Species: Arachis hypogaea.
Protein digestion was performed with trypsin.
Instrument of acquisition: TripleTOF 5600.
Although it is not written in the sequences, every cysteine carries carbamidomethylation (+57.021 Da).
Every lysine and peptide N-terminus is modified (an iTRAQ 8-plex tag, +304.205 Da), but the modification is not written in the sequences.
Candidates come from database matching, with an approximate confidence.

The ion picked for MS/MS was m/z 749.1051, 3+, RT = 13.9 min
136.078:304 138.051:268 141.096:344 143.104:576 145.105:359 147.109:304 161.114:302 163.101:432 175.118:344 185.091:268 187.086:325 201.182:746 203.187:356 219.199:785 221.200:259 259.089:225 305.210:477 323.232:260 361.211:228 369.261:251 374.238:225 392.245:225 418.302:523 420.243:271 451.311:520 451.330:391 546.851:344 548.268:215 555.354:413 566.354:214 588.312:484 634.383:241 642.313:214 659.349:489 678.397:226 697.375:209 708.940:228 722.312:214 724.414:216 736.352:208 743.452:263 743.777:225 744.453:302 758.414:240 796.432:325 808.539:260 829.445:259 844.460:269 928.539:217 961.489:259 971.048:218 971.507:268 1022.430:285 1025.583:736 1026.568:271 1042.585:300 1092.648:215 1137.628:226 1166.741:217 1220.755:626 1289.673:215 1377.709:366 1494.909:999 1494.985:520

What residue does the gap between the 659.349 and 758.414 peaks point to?
A gap of 99.065 fits valine (V), residue mass 99.068.

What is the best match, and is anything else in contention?
KAVANQPVAVAIEGGGR
Confidence in the match: 0.99

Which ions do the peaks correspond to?
y11 = 1025.583, b6 = 1220.755, y7 = 659.349, y6 = 588.312, cleaved tag = 305.210, y1 = 175.118, b5++ = 546.851, b9++ = 744.453, prec-NH3+++ = 743.452, b2 = 808.539, y9 = 829.445, b1++ = 369.261, y8 = 758.414, b8++ = 708.940, y10 = 928.539, y7-NH3 = 642.313

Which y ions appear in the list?
y1, y6, y7, y8, y9, y10 and y11.

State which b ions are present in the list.
b1, b2, b5, b6, b8 and b9.

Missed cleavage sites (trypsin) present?
Missed after K1; count 1.

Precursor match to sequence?
The error is -10.2 ppm, given a calculated m/z of 749.1127.